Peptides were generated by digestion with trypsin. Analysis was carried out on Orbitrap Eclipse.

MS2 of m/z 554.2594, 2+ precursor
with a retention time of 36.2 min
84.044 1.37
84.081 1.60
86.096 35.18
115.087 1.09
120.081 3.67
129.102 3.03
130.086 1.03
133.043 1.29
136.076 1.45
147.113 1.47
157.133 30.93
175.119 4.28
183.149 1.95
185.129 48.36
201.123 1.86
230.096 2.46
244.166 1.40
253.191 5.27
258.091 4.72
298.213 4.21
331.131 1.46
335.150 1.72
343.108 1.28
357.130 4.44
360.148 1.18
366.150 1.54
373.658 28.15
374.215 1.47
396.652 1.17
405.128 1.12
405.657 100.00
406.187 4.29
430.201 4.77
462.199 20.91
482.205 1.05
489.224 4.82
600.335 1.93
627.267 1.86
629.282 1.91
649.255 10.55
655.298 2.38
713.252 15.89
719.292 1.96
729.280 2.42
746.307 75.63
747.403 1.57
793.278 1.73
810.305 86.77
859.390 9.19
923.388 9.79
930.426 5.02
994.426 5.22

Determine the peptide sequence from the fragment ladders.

Precursor neutral mass is 1106.504 Da (m/z 554.2594, charge state 2+).

y ladder from the C-terminus, baseline water + proton = 19.018:
y1 175.119: +156.101 = R
y2 335.150: +160.031 = C(+57.02)
y3 406.187: +71.037 = A
y5 713.252: +307.065 = a gap (could be C(+57.02) + M(+15.99), in either order)
y6 810.305: +97.053 = P
y7 923.388: +113.083 = L/I
y8 994.426: +71.038 = A
Last y -> MH+ (whole peptide): 113.09 = L/I

b ions read from the N-terminal end; the starting point is a proton (1.007):
b2 185.129: +184.122 = a gap (could be A + L/I, in either order)
b3 298.213: +113.084 = L/I

So far the sequence reads LALP<307.065>AC[Carbamidomethyl]R, with masses in place of the unread parts. Mass does not tell L from I, so L stands for either.

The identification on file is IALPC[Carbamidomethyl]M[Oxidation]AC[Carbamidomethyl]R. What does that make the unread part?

307.065 = C[Carbamidomethyl]M[Oxidation] (calculated 307.066)
Whole peptide: calculated 1106.503 Da, measured 1106.504.

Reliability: very high
Peak labels:
| m/z | ion |
|---|---|
| 175.119 | y1 |
| 335.150 | y2 |
| 406.187 | y3 |
| 713.252 | y5 |
| 357.130 | y5^2 |
| 810.305 | y6 |
| 405.657 | y6^2 |
| 923.388 | y7 |
| 462.199 | y7^2 |
| 994.426 | y8 |
| 185.129 | b2 |
| 298.213 | b3 |
| 489.224 | y4-CH4SO |
| 649.255 | y5-CH4SO |
| 746.307 | y6-CH4SO |
| 793.278 | y6-NH3 |
| 373.658 | y6-CH4SO^2 |
| 859.390 | y7-CH4SO |
| 430.201 | y7-CH4SO^2 |
| 930.426 | y8-CH4SO |
| 157.133 | a2 |
| 230.096 | internal PC[Carbamidomethyl]-CO |
| 258.091 | internal PC[Carbamidomethyl] |
| 405.128 | internal PC[Carbamidomethyl]M[Oxidation] |
| 86.096 | immonium L/I |
| 133.043 | immonium C(cam) |